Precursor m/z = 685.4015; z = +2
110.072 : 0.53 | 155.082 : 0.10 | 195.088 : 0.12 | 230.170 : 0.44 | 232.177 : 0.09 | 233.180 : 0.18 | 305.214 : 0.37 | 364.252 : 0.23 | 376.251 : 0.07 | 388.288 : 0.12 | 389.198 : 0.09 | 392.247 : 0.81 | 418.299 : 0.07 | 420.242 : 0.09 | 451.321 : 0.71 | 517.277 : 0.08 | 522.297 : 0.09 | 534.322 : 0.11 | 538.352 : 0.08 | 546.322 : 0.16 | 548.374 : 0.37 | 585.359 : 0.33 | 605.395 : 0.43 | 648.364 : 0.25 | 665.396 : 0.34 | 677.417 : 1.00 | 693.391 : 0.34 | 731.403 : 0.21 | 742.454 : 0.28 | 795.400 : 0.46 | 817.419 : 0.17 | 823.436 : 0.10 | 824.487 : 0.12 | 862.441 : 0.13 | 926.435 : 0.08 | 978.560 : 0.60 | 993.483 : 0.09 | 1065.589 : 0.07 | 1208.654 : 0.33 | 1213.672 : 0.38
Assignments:
y1 +K[TMTpro]	451.321
y3 +PE	677.417
y4 +F	824.487
y6 +PG	978.560
b1 +[TMTpro]-S	392.247
b3 +PG	546.322
b4 +F	693.391
a1	364.252
a4	665.396
intact tag	305.214
Best candidate: [TMTpro]-SPGFPEK[TMTpro]
Estimated confidence: probable, 85%
Other possibilities: another sequence or form (outside chance, 15%)
PTMs: a TMTpro tag on the N-terminus and a TMTpro tag on K7 | Elemental formula: C51[13C]14H102N10[15N]4O17 | Monoisotopic mass: 1368.7898 Da | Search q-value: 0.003 | Observed mass: 1368.788 Da | Order not shown by the fragments: P2-G3, P5-E6

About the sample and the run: Organism: Homo sapiens. The digest was prepared with trypsin. Mass spectrometer: Q Exactive HF-X. Fragment m/z values are singly charged equivalents where a charge could be assigned, and as recorded otherwise.